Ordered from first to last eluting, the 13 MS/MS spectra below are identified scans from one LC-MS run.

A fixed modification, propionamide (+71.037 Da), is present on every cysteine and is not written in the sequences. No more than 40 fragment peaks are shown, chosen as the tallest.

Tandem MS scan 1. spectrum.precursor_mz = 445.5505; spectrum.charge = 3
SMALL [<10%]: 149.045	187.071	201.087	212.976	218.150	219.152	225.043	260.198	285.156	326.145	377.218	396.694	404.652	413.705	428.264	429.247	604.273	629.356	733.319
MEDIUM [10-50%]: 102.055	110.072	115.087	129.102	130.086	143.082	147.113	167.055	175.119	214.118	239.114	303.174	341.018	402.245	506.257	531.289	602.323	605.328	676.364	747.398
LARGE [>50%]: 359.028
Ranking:
- KM(ox)EAAGEAEVQR (0.99)
Theoretical neutral mass: 1333.6296 Da
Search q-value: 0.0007
Neutral mass: 1333.630 Da
Peak identities: 102.06 (immonium E), 175.12 (y1), 303.17 (y2), 402.25 (y3), 531.29 (y4), 602.32 (y5), 604.27 (b6), 733.32 (b7)
Further peaks fit a co-eluting peptide: AAAAAAASGTK/2 at m/z 445.24, with 143.08 (b2), 147.11 (y1), 214.12 (b3), 285.16 (b4), 605.33 (y7), 676.36 (y8), 747.40 (y9)

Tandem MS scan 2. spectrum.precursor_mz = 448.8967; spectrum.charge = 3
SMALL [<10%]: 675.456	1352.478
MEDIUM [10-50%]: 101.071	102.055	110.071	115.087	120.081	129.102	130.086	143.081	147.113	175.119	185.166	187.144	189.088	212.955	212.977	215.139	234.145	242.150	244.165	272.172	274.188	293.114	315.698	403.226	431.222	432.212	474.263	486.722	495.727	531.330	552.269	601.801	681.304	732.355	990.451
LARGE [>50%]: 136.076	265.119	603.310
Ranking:
- AAVIEENGREEK (0.90)
Theoretical neutral mass: 1343.6681 Da
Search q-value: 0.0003
Neutral mass: 1343.668 Da
Peak identities: 102.06 (immonium E), 115.09 (a2), 129.10 (y1-H2O), 130.09 (y1-NH3), 143.08 (b2), 147.11 (y1), 242.15 (b3), 486.72 (y8-H2O++), 495.73 (y8++), 552.27 (y9++), 601.80 (y10++), 732.36 (y6), 990.45 (y8)

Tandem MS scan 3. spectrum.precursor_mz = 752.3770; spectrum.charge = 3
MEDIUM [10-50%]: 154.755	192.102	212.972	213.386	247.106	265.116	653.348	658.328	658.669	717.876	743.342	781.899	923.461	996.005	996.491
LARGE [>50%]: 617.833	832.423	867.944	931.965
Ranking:
- YTQQATQEAPRPGQGSVPSPR (0.90)
Theoretical neutral mass: 2254.1091 Da
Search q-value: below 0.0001
Neutral mass: 2254.109 Da
Peak identities: 247.11 (b2-H2O), 265.12 (b2), 617.83 (y12++), 653.35 (y13++), 717.88 (y14++), 781.90 (y15++), 832.42 (y16++), 867.94 (y17++), 923.46 (y18-NH3++), 931.97 (y18++), 996.01 (y19++)

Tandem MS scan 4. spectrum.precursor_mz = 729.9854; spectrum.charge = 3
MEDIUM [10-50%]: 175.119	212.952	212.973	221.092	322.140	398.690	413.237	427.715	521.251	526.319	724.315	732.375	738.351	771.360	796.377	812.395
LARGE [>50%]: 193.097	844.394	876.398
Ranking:
- GYTDPDTGHTM(ox)SLFQAM(ox)QR (0.90)
Theoretical neutral mass: 2186.9361 Da
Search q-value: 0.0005
Neutral mass: 2186.934 Da
Peak identities: 175.12 (y1), 193.10 (a2), 221.09 (b2), 322.14 (b3), 398.69 (y6++), 521.25 (y4), 724.32 (prec-NH3+++), 732.38 (y6-CH4SO), 796.38 (y6), 844.39 (y15-CH4SO++), 876.40 (y15++)

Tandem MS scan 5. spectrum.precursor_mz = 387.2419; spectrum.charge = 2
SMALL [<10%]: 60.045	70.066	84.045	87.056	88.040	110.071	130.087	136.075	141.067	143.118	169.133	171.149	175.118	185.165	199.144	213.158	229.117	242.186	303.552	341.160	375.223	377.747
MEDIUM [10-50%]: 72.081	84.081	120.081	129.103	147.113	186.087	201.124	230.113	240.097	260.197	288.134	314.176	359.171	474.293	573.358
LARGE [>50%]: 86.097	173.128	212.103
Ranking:
- SLVVDLK (0.99)
Theoretical neutral mass: 772.4695 Da
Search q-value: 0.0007
Neutral mass: 772.469 Da
Peak identities: 60.05 (a1), 72.08 (immonium V), 84.08 (immonium K-NH3), 86.10 (immonium L/I), 88.04 (immonium D), 129.10 (y1-H2O), 130.09 (y1-NH3), 147.11 (y1), 171.15 (internal-VV-CO), 173.13 (a2), 185.17 (internal-LV-CO), 199.14 (internal-VV), 201.12 (b2), 213.16 (internal-LV), 229.12 (internal-DL), 242.19 (y2-H2O), 260.20 (y2), 375.22 (y3), 474.29 (y4), 573.36 (y5)

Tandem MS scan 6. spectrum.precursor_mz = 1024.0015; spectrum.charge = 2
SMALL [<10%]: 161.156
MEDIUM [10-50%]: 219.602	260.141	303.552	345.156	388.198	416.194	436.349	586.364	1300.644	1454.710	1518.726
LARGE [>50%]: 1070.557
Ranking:
- CIGAIAM(ox)TEPGAGSDLQGIR (0.90)
Theoretical neutral mass: 2045.9874 Da
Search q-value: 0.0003
Neutral mass: 2045.988 Da
Peak identities: 260.14 (a2), 345.16 (b3), 388.20 (a4), 416.19 (b4), 586.36 (y5), 1070.56 (y11), 1300.64 (y13), 1454.71 (y15-CH4SO), 1518.73 (y15)

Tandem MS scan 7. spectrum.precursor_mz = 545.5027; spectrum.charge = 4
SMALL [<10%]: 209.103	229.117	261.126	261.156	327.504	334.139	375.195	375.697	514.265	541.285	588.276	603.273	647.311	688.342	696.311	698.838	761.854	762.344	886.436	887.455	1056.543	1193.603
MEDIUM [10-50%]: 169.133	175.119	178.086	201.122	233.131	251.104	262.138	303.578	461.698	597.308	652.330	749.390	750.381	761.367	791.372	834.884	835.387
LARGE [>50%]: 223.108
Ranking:
- SYM(ox)ISADMAHAVHPNYLDK (0.95)
Theoretical neutral mass: 2177.9874 Da
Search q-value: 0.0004
Neutral mass: 2177.982 Da
Peak identities: 201.12 (internal-IS), 209.10 (internal-AH), 223.11 (a2), 229.12 (internal-LD), 233.13 (internal-M(ox)I-CO), 251.10 (b2), 261.13 (internal-M(ox)I), 262.14 (y2), 334.14 (b3-CH4SO), 375.20 (y6++), 597.31 (y10++), 603.27 (internal-PNYLD), 652.33 (y5), 749.39 (y6), 791.37 (y14++), 834.88 (y15++), 835.39 (y15++ isotope), 886.44 (y7), 1056.54 (y9), 1193.60 (y10)

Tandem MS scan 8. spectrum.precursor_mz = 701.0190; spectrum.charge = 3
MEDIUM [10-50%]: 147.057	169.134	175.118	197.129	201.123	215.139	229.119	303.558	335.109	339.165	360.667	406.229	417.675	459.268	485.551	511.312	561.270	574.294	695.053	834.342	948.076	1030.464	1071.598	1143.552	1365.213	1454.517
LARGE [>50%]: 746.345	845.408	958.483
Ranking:
- QPLSSM(ox)CPVIIVGDDGQVR (0.90)
Theoretical neutral mass: 2100.0344 Da
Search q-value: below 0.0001
Neutral mass: 2100.035 Da
Peak identities: 169.13 (internal-PV-CO), 175.12 (y1), 197.13 (internal-PV), 201.12 (internal-LS), 459.27 (y4), 574.29 (y5), 746.35 (y7), 834.34 (b7), 845.41 (y8), 958.48 (y9), 1030.46 (b9), 1071.60 (y10), 1143.55 (b10)

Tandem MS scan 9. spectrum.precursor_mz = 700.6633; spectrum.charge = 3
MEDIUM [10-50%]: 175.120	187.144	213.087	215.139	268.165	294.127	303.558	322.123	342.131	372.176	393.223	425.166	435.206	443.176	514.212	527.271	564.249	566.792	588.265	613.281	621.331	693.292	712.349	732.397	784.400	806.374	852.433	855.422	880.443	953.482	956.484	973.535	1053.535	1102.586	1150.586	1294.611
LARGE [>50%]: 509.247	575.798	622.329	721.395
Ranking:
- CFIEEIPDETMVIGNYR (0.99)
Theoretical neutral mass: 2098.9704 Da
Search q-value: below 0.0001
Neutral mass: 2098.968 Da
Peak identities: 175.12 (y1), 213.09 (internal-PD), 294.13 (a2), 322.12 (b2), 342.13 (internal-PDE), 372.18 (internal-IEE), 435.21 (b3), 443.18 (internal-PDET), 509.25 (y4), 564.25 (b4), 622.33 (y5), 693.29 (b5), 721.40 (y6), 806.37 (b6), 852.43 (y7), 953.48 (y8), 1294.61 (y11)

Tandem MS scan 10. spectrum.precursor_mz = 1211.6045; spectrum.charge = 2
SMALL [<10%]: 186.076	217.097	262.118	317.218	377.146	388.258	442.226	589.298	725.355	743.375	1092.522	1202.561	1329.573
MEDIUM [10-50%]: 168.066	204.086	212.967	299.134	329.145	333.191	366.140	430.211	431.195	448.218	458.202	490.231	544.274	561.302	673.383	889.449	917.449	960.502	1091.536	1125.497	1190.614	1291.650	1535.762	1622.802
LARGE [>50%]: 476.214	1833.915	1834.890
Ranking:
- FGGVDIPNSPFTVMATDGEVAAVK (0.98)
Theoretical neutral mass: 2421.1886 Da
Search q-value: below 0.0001
Neutral mass: 2421.194 Da
Peak identities: 262.12 (b3), 299.13 (internal-PNS), 317.22 (y3), 329.15 (internal-GGVD), 388.26 (y4), 448.22 (a5), 458.20 (b5-H2O), 476.21 (b5), 561.30 (a6), 589.30 (b6), 673.38 (y7), 889.45 (y9), 917.45 (y18++), 960.50 (y10), 1091.54 (y11), 1190.61 (y12), 1291.65 (y13), 1535.76 (y15), 1622.80 (y16), 1833.92 (y18)

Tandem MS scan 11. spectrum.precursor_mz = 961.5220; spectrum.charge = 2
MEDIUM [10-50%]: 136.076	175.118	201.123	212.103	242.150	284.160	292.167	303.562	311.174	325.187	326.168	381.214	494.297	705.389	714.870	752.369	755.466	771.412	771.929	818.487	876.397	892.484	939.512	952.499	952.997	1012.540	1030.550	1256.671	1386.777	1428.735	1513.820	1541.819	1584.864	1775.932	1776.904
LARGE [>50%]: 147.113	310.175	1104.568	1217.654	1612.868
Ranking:
- TSISFLSRPDLPNLAYK (0.99)
Theoretical neutral mass: 1921.0309 Da
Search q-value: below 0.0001
Neutral mass: 1921.029 Da
Peak identities: 136.08 (immonium Y), 147.11 (y1), 201.12 (internal-SI), 212.10 (internal-PN), 284.16 (b3-H2O), 292.17 (y2-H2O), 310.18 (y2), 325.19 (internal-LPN), 326.17 (internal-PDL), 381.21 (y3), 494.30 (y4), 705.39 (y6), 714.87 (b13++), 771.41 (b14++), 818.49 (y7), 892.48 (b8), 952.50 (prec-H2O++), 953.00 (prec-NH3++), 1012.54 (y9-H2O), 1030.55 (y9), 1104.57 (b10), 1217.65 (b11), 1256.67 (y11-NH3), 1386.78 (y12), 1428.74 (b13), 1541.82 (b14), 1584.86 (a15), 1612.87 (b15), 1775.93 (b16)

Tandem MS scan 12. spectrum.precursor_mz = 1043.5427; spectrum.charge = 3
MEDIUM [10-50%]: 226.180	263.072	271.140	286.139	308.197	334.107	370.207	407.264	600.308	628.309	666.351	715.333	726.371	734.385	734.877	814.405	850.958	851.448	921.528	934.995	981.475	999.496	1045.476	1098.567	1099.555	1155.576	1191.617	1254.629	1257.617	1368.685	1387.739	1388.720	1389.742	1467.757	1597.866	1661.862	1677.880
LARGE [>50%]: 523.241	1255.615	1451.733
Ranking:
- YSHLVDVGQVGVNVPIPVPLPM(ox)FSFTGSR (0.90)
Theoretical neutral mass: 3127.6165 Da
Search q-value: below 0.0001
Neutral mass: 3127.606 Da
Peak identities: 271.14 (internal-GVN), 308.20 (internal-PIP), 370.21 (internal-VGVN), 407.26 (internal-VPIP), 523.24 (y9++), 600.31 (b5), 628.31 (y11++), 715.33 (b6), 726.37 (y13++), 734.39 (b14++), 814.41 (b7), 981.48 (b9-H2O), 999.50 (b9), 1045.48 (y9), 1098.57 (b10), 1155.58 (b11), 1191.62 (y11-CH4SO), 1254.63 (b12), 1255.62 (y11), 1368.69 (b13), 1387.74 (y13-CH4SO), 1451.73 (y13), 1467.76 (b14), 1597.87 (y15-CH4SO), 1661.86 (y15), 1677.88 (b16)

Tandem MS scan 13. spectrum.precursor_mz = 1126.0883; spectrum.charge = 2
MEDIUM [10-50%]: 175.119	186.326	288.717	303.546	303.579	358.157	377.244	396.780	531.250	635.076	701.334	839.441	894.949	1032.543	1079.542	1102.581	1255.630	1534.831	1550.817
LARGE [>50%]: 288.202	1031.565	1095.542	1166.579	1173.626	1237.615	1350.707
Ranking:
- AQMALWTVLAAPLFM(ox)STDLR (0.90)
Theoretical neutral mass: 2250.1541 Da
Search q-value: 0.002
Neutral mass: 2250.162 Da
Peak identities: 175.12 (y1), 288.20 (y2), 701.33 (b6), 1095.54 (y9), 1102.58 (y10-CH4SO), 1166.58 (y10), 1173.63 (y11-CH4SO), 1237.62 (y11), 1350.71 (y12), 1550.82 (y14)

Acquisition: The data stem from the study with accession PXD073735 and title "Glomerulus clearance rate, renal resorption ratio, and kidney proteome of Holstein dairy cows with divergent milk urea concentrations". Sample organism: Bos taurus. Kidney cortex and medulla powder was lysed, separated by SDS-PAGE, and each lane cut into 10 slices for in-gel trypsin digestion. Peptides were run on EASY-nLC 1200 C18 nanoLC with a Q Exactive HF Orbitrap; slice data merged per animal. The sample: strain: German Holstein; material: kidney cortex and medulla; medium: total mixed ration, 15% crude protein. The peptides result from digestion with trypsin. The experiment used Q Exactive HF as its mass spectrometer.